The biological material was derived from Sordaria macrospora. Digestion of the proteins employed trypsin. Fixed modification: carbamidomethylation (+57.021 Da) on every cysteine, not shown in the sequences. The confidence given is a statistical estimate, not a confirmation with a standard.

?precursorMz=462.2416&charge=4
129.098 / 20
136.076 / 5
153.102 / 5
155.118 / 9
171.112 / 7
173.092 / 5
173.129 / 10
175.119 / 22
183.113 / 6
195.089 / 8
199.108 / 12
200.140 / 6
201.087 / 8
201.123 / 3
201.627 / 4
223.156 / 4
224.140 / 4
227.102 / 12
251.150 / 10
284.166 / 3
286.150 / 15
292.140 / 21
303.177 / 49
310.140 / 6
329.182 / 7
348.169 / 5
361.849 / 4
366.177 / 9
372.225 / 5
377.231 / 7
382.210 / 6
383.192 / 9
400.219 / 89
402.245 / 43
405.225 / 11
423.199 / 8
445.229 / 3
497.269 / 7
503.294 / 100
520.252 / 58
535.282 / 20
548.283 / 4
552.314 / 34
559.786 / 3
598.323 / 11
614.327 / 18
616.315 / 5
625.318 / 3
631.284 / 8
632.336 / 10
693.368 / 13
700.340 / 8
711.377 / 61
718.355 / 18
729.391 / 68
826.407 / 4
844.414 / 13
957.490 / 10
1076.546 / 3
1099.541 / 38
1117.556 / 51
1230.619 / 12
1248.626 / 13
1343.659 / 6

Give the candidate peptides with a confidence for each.
1) KAEAPTPGHLDPETVQR | confident

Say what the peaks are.
503.294 is y4; 400.219 is b4; 729.391 is y6; 711.377 is y6-H2O; 520.252 is int PGHLD; 1117.556 is b11; 303.177 is y2; 402.245 is y3; 1099.541 is b11-H2O; 175.119 is y1; 292.140 is int PGH; 614.327 is y5-H2O; 286.150 is y2-NH3; 1248.626 is y11; 844.414 is y7; 199.108 is int PT; 227.102 is int PE; 1230.619 is y11-H2O; 598.323 is b6; 405.225 is int PGHL; 173.129 is int TV-CO; 957.490 is y8; 632.336 is y5; 251.150 is int HL; 366.177 is int HLD; 383.192 is b4-NH3; 195.089 is int GH; 423.199 is int GHLD; 201.087 is int AE; 497.269 is b5; 171.112 is int PT-CO; 329.182 is b3; 1343.659 is b13; 382.210 is b4-H2O; 200.140 is b2; 183.113 is b2-NH3; 173.092 is int AE-CO; 372.225 is a4; 826.407 is y7-H2O; 223.156 is int HL-CO; 201.627 is y3++; 445.229 is b9++; 201.123 is int TV; 1076.546 is y9-H2O

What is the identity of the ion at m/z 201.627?
Assignment for m/z 201.627: y3++, i.e. the last 3 residues (VQR), charge 2+.

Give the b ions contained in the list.
b2, b3, b4, b5, b6, b9, b11 and b13.

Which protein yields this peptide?
MIF4G domain-containing protein (SMACR_02142, A0A8S8ZRA9), residues 990 to 1006.

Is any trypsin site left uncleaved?
The missed-cleavage count is 1, with no cut after K1.